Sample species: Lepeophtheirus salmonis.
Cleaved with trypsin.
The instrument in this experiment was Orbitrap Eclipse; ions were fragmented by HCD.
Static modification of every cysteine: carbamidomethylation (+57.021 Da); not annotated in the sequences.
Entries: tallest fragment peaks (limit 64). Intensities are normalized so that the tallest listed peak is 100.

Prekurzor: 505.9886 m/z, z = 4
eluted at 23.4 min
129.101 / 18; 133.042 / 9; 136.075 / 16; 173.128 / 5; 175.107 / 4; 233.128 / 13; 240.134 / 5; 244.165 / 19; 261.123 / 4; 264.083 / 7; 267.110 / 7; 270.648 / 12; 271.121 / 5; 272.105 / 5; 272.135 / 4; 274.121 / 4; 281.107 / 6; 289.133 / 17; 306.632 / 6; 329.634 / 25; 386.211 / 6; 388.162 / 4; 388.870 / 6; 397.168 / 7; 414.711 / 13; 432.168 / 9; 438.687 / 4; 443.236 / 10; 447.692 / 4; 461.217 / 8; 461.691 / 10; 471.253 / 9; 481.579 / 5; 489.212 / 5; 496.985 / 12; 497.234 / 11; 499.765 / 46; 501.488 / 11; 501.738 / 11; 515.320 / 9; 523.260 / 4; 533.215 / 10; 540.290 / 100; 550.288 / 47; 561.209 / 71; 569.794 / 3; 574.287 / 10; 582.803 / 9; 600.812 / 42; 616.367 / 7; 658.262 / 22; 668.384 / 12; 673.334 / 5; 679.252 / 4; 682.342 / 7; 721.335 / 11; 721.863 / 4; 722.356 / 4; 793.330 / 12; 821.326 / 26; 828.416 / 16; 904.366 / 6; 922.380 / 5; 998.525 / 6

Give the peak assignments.
386.211 y3+ +PNR
443.236 y4+ +G
540.290 y5+ +P
270.648 y5++
668.384 y6+ +K
828.416 y7+ +C
414.711 y7++
471.253 y8++ +L
998.525 y9+ +G
499.765 y9++
550.288 y10++ +T
600.812 y11++ +T
682.342 y12++ +Y
272.135 b2+ +DR
432.168 b3+ +C
561.209 b4+ +E
281.107 b4++
658.262 b5+ +P
329.634 b5++
821.326 b6+ +Y
922.380 b7+ +T
461.691 b7++
523.260 y5-NH3+
673.334 y12-H2O++
721.863 y13-H2O++
722.356 y13-NH3++
272.105 b4-H2O++
904.366 b7-H2O+
533.215 a4+
793.330 a6+
501.488 p-H2O++++
501.738 p-NH3++++
233.128 int PY-CO
261.123 int PY
274.121 int LC
289.133 int CK
133.042 Imm-C(cam)
136.075 Imm-Y

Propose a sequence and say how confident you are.
- DRCEPYTTGLCKPGPNR, 99%